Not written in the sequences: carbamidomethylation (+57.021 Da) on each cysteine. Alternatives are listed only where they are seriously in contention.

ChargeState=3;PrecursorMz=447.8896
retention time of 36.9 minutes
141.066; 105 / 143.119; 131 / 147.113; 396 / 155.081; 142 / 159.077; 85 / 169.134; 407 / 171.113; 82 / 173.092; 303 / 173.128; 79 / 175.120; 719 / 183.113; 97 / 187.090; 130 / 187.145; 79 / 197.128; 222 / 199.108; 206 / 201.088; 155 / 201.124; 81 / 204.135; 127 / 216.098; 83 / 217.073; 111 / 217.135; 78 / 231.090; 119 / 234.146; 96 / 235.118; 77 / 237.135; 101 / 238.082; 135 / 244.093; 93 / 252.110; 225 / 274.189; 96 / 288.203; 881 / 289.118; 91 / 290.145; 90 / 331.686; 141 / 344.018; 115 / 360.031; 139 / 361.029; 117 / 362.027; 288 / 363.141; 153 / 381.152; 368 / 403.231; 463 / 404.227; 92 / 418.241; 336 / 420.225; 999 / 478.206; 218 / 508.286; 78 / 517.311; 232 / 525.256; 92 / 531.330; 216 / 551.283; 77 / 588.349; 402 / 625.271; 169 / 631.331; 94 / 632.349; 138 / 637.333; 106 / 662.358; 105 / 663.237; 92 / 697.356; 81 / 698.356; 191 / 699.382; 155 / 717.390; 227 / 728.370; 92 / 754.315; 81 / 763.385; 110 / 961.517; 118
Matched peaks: y1 +R (175.12) | y2 +D (290.15) | y3 +K (418.24) | y4 +V (517.31) | y5 +A (588.35) | y6 +E (717.39) | y8 +PF (961.52) | b2 +HN (252.11) | b3 +E (381.15) | b4 +P (478.21) | b5 +F (625.27) | b6 +E (754.32) | y6-H2O (699.38) | b3-H2O (363.14) | b4-NH3^2 (231.09)
Peptide: HNEPFEAVKDR - confident, 99%
Formula: C58H88N18O19; Calculated mass: 1340.6473 Da; Error: -0.3 ppm; Intensity explained: 30%; Cleavages seen: 9 of 10; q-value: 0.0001; Neutral mass: 1340.647 Da; Order not shown by the fragments: H1-N2

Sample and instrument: Sampled organism(s): Bombyx mori. Developmental time course of the silkworm Bombyx mori covering egg, larval, pupal and adult stages, profiled by paired proteomics and 3' RNA-seq from the same whole-animal samples. Five pooled replicates per timepoint were measured by label-free single-shot proteomics to characterise stage-specific protein dynamics and compare them with transcripts and with Drosophila melanogaster. Experimental condition: material: whole animal; time: egg, freshly laid (white); stage: egg. Cleaved with trypsin. Fragmentation by HCD; spectra measured on Orbitrap Exploris 480.